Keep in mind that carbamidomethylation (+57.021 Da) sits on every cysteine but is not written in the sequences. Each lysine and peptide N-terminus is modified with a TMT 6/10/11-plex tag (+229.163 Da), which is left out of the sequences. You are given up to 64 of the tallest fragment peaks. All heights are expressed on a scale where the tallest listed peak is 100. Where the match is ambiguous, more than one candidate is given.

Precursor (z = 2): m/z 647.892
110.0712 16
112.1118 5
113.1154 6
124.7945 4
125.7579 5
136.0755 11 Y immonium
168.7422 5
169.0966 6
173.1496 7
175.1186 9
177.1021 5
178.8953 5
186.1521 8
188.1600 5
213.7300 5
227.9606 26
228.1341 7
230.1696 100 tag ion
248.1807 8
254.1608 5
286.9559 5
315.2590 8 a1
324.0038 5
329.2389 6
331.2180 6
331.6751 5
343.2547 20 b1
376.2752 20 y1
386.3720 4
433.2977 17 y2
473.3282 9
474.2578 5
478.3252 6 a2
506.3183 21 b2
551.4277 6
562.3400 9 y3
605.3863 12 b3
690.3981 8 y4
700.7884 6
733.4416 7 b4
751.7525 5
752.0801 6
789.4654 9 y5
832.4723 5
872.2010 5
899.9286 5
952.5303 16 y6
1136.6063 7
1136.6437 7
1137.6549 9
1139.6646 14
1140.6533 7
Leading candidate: LYVQEGK
How sure: high
Modified residues: only the fixed ones; Molecular formula: C54[13C]8H101N11[15N]2O16; Share of listed intensity explained: 50%; Bonds covered: 6 of 6; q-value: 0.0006; Species: Drosophila melanogaster; Observed mass: 1293.769 Da

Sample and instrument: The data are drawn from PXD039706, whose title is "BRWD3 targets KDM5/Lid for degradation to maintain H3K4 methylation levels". The biological material was derived from Drosophila melanogaster. Sample details: material: embryos; time: 18-24 h after egg laying; extract: anti-HA immunoprecipitation; mixed conditions: BRWD3-HA IP and Oregon-R control IP, 3 replicates each. Enzyme: trypsin. Instrument: Orbitrap Fusion; fragmentation: HCD.